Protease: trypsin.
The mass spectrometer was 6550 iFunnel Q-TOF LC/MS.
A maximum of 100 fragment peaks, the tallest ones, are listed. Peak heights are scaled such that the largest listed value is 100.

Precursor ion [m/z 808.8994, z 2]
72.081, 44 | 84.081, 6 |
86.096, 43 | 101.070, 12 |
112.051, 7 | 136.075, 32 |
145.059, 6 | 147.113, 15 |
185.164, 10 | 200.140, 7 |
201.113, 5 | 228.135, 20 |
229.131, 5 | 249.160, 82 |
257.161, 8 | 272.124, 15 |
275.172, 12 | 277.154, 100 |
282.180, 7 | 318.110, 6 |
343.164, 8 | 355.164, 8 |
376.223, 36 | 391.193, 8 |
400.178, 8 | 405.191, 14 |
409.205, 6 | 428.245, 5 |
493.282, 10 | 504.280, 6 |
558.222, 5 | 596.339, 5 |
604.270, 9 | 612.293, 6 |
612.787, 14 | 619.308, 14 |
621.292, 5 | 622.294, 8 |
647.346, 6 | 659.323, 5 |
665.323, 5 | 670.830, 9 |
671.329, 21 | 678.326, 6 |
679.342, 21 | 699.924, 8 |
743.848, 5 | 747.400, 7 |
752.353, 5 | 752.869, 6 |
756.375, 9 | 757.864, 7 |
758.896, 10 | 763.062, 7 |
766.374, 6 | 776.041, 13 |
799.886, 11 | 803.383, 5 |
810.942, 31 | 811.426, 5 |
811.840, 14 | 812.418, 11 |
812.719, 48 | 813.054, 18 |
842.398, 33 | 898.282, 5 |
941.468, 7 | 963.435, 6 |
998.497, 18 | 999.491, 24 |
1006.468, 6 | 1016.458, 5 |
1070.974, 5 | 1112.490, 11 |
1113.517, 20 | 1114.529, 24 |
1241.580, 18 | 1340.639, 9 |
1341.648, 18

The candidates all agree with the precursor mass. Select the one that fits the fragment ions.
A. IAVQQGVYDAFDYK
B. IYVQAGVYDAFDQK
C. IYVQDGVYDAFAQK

It's C: IYVQDGVYDAFAQK. b and y ions that find a matching peak: 2 for A, 11 for B and 17 for C.

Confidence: secure, 99%
Identified fragments: 277.154: b2 | 249.160: a2 | 72.081: immonium V | 86.096: immonium L/I | 376.223: b3 | 842.398: y7 | 136.075: immonium Y | 1114.529: y10 13C | 679.342: y6 | 228.135: internal VQ | 1113.517: y10 | 998.497: y9 | 1241.580: y11 | 147.113: y1 | 272.124: internal DGV | 619.308: b5 | 612.787: y11-NH3++ | 275.172: y2 | 101.070: immonium Q | 799.886: prec-H2O++ | 493.282: y4 | 670.830: y12++ | 1340.639: y12 | 257.161: y2-H2O | 941.468: y8 | 200.140: internal VQ-CO | 612.293: y11-H2O++ | 84.081: immonium K-NH3 | 504.280: b4 | 752.353: y13++ | 621.292: y11++ | 743.848: y13-NH3++